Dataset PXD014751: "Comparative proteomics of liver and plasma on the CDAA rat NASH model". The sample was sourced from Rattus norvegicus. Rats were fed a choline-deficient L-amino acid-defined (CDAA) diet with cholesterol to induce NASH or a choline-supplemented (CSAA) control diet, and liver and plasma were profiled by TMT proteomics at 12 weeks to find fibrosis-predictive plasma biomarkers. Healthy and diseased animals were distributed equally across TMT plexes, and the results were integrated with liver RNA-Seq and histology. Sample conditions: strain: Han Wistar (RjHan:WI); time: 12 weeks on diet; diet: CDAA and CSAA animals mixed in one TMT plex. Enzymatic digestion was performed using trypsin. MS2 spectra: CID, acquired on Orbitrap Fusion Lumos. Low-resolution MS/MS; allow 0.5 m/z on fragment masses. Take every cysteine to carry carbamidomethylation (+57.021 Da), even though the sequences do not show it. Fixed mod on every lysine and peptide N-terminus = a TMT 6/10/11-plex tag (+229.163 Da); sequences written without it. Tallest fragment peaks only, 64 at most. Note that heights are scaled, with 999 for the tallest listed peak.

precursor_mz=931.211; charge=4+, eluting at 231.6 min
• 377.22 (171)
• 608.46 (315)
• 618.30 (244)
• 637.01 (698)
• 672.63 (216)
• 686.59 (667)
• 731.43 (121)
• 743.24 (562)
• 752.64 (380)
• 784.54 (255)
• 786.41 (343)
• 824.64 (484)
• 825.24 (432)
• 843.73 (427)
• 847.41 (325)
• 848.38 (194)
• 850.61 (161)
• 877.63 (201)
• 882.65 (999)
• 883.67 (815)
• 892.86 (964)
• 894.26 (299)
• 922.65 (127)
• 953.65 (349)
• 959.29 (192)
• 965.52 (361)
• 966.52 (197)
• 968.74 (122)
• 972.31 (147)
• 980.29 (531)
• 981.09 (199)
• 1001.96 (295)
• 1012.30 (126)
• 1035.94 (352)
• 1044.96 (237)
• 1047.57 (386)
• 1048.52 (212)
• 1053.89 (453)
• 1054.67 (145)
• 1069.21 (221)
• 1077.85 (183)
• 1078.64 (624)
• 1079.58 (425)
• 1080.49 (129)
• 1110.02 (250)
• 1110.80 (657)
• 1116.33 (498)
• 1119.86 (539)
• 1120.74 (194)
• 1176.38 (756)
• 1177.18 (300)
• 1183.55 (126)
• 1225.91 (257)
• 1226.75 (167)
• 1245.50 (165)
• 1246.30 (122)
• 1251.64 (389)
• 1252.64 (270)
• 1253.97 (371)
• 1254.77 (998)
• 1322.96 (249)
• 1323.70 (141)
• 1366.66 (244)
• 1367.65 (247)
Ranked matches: {"LCDLYALHGVLTNSGDFLHDGFLSGAQVDMAR": "very strong, 99%"}
PTMs: only the fixed ones
Share of listed intensity explained: 70%
Backbone bonds with an ion: 24 of 31
From protein: Peroxisomal acyl-coenzyme A oxidase 2 (Acox2, P97562)
Residues: 575-606
Species: Rattus norvegicus
Interpreted peaks: 377.22 y3; 608.46 b8 2+; 618.30 b3; 637.01 b9 2+; 686.59 b10 2+; 731.43 b4; 743.24 b11 2+; 752.64 y14 2+; 784.54 y22 3+ or b12-H2O 2+; 786.41 b19 3+; 824.64 b20 3+; 843.73 b21 3+; 847.41 y8; 848.38 y8 M+1; 850.61 b13 2+; 882.65 y16 2+; 892.86 b22 3+; 894.26 b14 2+ or b5; 922.65 b15 2+; 959.29 b24 3+ or y18-H2O 2+; 965.52 b6; 966.52 b6 M+1; 968.74 y18 2+; 980.29 b16 2+; 1001.96 b26 3+; 1012.30 y19 2+; 1047.57 y10; 1048.52 y10 M+1; 1053.89 b17 2+; 1069.21 y20 2+; 1077.85 b28 3+; 1078.64 b7; 1079.58 b7 M+1; 1119.86 y21 2+; 1176.38 y22 2+; 1183.55 b31 3+; 1225.91 y23 2+; 1251.64 y12; 1252.64 y12 M+1; 1253.97 y24 2+; 1322.96 y25 2+; 1366.66 y13; 1367.65 y13 M+1